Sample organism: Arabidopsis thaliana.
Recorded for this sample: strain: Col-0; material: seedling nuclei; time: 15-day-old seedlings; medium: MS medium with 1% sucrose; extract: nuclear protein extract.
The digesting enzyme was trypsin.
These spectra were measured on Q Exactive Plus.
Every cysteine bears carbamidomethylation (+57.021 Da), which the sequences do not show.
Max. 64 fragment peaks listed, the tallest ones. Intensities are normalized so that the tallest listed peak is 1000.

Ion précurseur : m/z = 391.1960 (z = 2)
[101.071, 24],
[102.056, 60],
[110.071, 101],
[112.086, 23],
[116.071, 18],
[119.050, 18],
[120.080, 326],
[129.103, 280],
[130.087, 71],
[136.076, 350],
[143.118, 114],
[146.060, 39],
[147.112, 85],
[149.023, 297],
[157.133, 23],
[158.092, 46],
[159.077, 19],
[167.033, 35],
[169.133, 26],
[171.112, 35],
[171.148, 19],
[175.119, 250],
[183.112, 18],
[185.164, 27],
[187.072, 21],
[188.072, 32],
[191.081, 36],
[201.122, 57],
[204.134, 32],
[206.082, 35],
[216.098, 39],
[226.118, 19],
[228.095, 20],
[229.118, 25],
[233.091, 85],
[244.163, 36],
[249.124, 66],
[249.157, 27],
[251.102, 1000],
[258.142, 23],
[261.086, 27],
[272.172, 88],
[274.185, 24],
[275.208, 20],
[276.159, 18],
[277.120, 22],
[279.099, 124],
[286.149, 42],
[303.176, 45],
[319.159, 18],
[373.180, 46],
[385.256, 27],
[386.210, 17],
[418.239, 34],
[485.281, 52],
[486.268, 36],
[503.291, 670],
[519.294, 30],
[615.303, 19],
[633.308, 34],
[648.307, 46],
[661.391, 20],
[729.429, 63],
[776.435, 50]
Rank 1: unknown
Observed mass: 780.377 Da